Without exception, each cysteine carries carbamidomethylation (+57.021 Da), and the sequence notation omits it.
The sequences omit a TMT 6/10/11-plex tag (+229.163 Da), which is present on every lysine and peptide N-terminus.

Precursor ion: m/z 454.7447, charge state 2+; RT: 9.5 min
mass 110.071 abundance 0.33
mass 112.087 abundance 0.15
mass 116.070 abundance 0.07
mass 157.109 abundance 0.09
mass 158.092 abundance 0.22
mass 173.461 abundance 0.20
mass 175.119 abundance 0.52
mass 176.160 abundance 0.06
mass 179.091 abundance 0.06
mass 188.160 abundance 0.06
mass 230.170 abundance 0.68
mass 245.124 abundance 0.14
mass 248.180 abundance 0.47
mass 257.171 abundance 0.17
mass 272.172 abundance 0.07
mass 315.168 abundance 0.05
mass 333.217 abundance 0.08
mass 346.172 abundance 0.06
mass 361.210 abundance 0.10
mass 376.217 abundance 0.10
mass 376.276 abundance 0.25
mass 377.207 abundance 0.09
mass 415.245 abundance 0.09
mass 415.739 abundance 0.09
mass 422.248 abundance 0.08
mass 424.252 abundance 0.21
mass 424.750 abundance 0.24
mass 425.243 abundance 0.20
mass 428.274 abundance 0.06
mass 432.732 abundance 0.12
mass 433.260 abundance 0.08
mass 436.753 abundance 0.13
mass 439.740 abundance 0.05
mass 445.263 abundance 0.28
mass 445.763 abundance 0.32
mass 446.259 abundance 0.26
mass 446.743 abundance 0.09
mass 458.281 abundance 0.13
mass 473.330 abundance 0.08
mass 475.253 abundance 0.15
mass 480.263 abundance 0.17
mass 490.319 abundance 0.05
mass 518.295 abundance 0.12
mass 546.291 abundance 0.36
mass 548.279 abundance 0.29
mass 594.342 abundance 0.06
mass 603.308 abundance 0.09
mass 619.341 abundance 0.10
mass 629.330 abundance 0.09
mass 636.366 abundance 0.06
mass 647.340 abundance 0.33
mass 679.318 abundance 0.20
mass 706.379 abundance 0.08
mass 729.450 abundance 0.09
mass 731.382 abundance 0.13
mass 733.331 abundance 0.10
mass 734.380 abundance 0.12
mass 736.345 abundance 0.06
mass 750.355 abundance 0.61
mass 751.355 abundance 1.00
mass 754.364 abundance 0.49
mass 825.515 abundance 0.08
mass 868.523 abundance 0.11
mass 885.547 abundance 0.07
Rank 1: MGGATSR
Posterior probability: 98%
Modifications: only the fixed ones; Molecular formula: C33[13C]4H66N11[15N]O12S; Theoretical neutral mass: 907.4748 Da; Error: +0.0 ppm; Cleavages seen: 5 of 6; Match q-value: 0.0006; Protein's organism: Homo sapiens; Order not fixed by the main ion series: none
What each peak is: y1 = 175.119, y6 = 548.279, b1 = 361.210, b3 = 475.253, b4 = 546.291, b5 = 647.340, y1-18 = 157.109, y1-17 = 158.092, y2-17 = 245.124, y3-17 = 346.172, b5-18 = 629.330, a1 = 333.217, a4 = 518.295, a5 = 619.341, R-17 immonium = 112.087, intact tag = 230.170

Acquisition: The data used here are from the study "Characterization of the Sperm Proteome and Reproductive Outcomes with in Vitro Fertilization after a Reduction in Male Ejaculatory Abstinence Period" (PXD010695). The specimen is from Homo sapiens. Sample details: material: sperm from semen; clinical group: normal. Proteins were proteolysed with trypsin. MS2 spectra: HCD, acquired on Orbitrap Fusion.